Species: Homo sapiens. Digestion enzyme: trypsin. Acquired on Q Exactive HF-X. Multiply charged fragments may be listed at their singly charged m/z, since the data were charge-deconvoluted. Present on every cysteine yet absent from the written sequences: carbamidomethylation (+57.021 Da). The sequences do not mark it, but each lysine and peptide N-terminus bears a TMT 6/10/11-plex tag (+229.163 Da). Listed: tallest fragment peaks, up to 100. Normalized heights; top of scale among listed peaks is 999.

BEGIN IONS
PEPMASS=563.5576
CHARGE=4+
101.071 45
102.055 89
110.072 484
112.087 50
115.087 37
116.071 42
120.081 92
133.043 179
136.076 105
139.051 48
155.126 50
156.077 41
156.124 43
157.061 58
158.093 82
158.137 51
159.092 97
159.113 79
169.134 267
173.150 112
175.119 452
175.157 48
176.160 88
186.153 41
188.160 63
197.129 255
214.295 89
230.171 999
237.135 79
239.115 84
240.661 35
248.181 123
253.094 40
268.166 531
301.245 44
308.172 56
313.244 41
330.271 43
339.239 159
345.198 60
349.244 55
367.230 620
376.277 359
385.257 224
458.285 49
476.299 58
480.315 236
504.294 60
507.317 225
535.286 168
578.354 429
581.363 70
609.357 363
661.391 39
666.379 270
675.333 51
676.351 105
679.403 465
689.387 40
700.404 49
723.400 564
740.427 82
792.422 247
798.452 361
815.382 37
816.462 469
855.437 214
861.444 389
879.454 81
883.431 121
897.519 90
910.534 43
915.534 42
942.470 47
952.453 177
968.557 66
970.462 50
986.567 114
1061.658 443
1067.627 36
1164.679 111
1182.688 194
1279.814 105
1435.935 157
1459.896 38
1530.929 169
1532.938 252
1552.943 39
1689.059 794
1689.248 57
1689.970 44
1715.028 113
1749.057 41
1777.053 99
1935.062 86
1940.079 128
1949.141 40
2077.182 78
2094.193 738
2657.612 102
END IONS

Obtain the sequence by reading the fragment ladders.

With a charge of 4+, the precursor at m/z 563.5576 amounts to 2250.201 Da as a neutral molecule.

For the y series, read from the C-terminus and start from water plus a proton (19.018):
y1 376.277: +357.259 = K(+229.16)
y2 507.317: +131.040 = M
y3 578.354: +71.037 = A
y4 679.403: +101.049 = T
y5 816.462: +137.059 = H
y6 915.534: +99.072 = V
y7 986.567: +71.033 = A
y9 1182.688: +196.121 = a gap consistent with P + V
How far from the last y ion to MH+? 1068.52 = an unassigned stretch

From a start of one proton (1.007), the b ions read from the N-terminal end:
b1 367.230: +366.223 = H with the terminal +229.16
b2 480.315: +113.085 = L/I
b3 609.357: +129.042 = E
b4 666.379: +57.022 = G
b5 723.400: +57.021 = G
b6 883.431: +160.031 = C(+57.02)
b7 970.462: +87.031 = S

Given the precursor mass, the b ion at 970.462 and the y ion at 1182.688 break bonds that are 99.07 apart: V

Sequence with mass gaps: HLEGGCSV[196.121]AVHTAMK. L = Leu or Ile.

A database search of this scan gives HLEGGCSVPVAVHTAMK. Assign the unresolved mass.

- PV: calculated 196.121, observed 196.121
Its calculated mass is 2250.202 Da, and the precursor gives 2250.201.

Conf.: 99%
Annotation:
mz,ion
376.277,y1
507.317,y2
578.354,y3
679.403,y4
816.462,y5
915.534,y6
986.567,y7
1182.688,y9
367.230,b1
480.315,b2
240.661,b2²⁺
609.357,b3
666.379,b4
723.400,b5
883.431,b6
970.462,b7
661.391,y4-H2O
798.452,y5-H2O
897.519,y6-H2O
968.557,y7-H2O
1067.627,y8-H2O
1164.679,y9-H2O
952.453,b7-H2O
339.239,a1
581.363,a3
855.437,a6
942.470,a7
268.166,int(PVA)
308.172,int(AVH)
504.294,int(PVAVH)
102.055,E immonium
110.072,H immonium
133.043,C(cam) immonium
230.171,intact tag